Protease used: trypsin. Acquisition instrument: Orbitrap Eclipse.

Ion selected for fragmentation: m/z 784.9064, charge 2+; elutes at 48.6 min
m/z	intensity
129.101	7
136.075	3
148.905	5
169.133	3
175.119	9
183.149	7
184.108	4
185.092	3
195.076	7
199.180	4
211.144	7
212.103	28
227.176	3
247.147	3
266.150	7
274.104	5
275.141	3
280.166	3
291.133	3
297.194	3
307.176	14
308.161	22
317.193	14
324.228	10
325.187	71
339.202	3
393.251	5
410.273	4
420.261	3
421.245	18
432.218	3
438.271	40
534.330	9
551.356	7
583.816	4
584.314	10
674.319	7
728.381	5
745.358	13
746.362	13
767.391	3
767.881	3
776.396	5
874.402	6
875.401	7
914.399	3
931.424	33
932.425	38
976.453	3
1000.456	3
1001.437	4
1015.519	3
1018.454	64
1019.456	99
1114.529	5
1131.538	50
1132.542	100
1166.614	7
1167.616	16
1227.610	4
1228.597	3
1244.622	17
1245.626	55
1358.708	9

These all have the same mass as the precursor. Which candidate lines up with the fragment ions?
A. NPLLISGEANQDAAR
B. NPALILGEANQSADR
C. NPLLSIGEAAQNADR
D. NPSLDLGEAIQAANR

Chosen: A (NPLLISGEANQDAAR).

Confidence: very strong
Assigned peaks: 175.119 y1; 183.149 int(PL-CO); 184.108 a2; 195.076 b2-NH3; 199.180 int(LL-CO); 211.144 int(PL); 212.103 b2; 227.176 int(LL); 274.104 int(SGE); 297.194 a3; 307.176 b3-H2O; 308.161 b3-NH3; 317.193 y3; 324.228 int(PLL); 325.187 b3; 410.273 a4; 420.261 b4-H2O; 421.245 b4-NH3; 432.218 y4; 438.271 b4; 534.330 b5-NH3; 551.356 b5; 674.319 y6; 745.358 y7; 776.396 precursor-NH3++; 874.402 y8; 875.401 y8 13C; 914.399 y9-NH3; 931.424 y9; 932.425 y9 13C; 1001.437 y10-NH3; 1018.454 y10; 1131.538 y11; 1244.622 y12